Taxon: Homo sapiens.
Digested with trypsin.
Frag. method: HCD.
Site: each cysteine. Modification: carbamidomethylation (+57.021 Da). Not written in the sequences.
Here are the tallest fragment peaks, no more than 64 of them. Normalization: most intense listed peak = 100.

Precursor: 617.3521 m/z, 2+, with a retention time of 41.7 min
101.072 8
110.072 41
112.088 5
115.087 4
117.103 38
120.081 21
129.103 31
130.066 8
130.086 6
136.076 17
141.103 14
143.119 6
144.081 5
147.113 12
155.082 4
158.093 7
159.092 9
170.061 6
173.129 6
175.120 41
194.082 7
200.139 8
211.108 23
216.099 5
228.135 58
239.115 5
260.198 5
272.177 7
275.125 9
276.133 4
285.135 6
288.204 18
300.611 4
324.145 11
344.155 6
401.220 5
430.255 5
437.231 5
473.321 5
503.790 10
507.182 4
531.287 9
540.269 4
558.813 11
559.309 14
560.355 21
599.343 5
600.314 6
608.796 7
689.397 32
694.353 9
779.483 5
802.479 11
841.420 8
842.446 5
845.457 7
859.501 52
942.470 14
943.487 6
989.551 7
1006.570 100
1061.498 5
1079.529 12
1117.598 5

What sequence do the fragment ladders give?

The precursor's neutral mass is 1232.690 Da, given m/z 617.3521 and charge 2+.

y ions in order from the C-terminus, measured from water plus a proton (19.018):
y1 175.120: +156.102 = R
y2 288.204: +113.084 = L/I
y4 473.321: +185.117 = tentatively G + K, order unknown
y5 560.355: +87.034 = S
y6 689.397: +129.042 = E
y7 802.479: +113.082 = L/I
y8 859.501: +57.022 = G
y9 1006.570: +147.069 = F
What remains between the final y ion and the whole peptide (MH+)? 227.13 = tentatively A + R, or L/I + N, or Q + V, order unknown

What the steps support is <gap 227.13>FGLES<gap 185.117>LR; they leave the rest open. Mass does not tell L from I, so L stands for either.

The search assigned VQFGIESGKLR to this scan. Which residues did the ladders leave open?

Gap 227.13 -> VQ (227.127)
Gap 185.117 -> GK (185.116)
The peptide's calculated mass is 1232.688 Da.

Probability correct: 99%
Fragment assignments: 175.120 [y1], 288.204 [y2], 473.321 [y4], 560.355 [y5], 689.397 [y6], 802.479 [y7], 859.501 [y8], 430.255 [y8 2+], 1006.570 [y9], 503.790 [y9 2+], 228.135 [b2], 158.093 [y1-NH3], 989.551 [y9-NH3], 1117.598 [y10-NH3], 558.813 [y10-H2O 2+], 559.309 [y10-NH3 2+], 211.108 [b2-NH3], 200.139 [a2], 276.133 [internal QF], 101.072 [Imm-Q], 112.088 [Imm-R-NH3], 120.081 [Imm-F]